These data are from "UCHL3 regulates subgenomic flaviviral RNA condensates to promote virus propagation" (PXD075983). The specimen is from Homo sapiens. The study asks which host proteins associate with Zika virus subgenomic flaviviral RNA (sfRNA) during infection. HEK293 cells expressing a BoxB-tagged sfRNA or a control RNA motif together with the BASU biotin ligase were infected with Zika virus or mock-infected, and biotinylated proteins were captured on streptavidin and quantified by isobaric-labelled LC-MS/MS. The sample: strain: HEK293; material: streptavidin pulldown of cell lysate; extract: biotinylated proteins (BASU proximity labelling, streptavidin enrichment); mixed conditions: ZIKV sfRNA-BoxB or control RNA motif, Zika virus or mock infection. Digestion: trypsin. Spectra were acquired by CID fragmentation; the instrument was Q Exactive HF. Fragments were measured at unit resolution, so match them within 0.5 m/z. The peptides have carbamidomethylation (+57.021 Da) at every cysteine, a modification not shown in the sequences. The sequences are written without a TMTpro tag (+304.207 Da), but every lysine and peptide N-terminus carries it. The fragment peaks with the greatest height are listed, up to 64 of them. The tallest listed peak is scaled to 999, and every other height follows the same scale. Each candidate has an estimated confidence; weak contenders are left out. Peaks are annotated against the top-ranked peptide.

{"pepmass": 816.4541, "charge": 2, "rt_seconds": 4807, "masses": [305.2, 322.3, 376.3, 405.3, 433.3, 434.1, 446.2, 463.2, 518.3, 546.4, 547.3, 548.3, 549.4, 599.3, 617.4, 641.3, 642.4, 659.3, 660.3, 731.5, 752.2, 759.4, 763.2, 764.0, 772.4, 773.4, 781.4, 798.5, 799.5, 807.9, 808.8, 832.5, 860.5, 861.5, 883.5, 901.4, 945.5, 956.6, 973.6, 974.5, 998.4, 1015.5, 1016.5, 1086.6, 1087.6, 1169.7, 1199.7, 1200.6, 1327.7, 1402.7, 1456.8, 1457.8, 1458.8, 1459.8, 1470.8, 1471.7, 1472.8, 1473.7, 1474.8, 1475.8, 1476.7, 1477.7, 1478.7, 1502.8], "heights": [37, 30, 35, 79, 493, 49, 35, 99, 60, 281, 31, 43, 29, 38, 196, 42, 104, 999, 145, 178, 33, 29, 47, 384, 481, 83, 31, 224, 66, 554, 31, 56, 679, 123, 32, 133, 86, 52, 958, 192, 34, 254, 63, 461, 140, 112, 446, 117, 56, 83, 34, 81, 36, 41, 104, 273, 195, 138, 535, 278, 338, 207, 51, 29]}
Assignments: 376.3 y3 | 463.2 y4 | 659.3 y6 | 772.4 y7 | 901.4 y8 | 1015.5 y9 | 1086.6 y10 | 1199.7 y11 | 433.3 b1 | 546.4 b2 | 617.4 b3 | 731.5 b4 | 860.5 b5 | 973.6 b6 | 1169.7 b8 | 1457.8 b11 | 446.2 y4-NH3 | 641.3 y6-H2O | 642.4 y6-NH3 | 883.5 y8-H2O | 998.4 y9-NH3 | 599.3 b3-H2O | 956.6 b6-NH3 | 405.3 a1 | 518.3 a2 | 832.5 a5 | 945.5 a6 | 807.9 prec-H2O²⁺ | 434.1 b1 13C | 547.3 b2 13C | 660.3 y6 13C | 773.4 y7 13C | 861.5 b5 13C | 974.5 b6 13C | 1016.5 y9 13C | 1087.6 y10 13C | 1200.6 y11 13C | 1458.8 b11 13C
Candidates:
1) QIANEIPVSSNR, probability 99%
Mods: only the fixed ones; Theoretical neutral mass: 1630.8963 Da; Error: -1.6 ppm; Explained intensity: 71%; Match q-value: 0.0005; Measured neutral mass: 1630.894 Da; Residues whose order the peaks leave open: P7-V8, S10-N11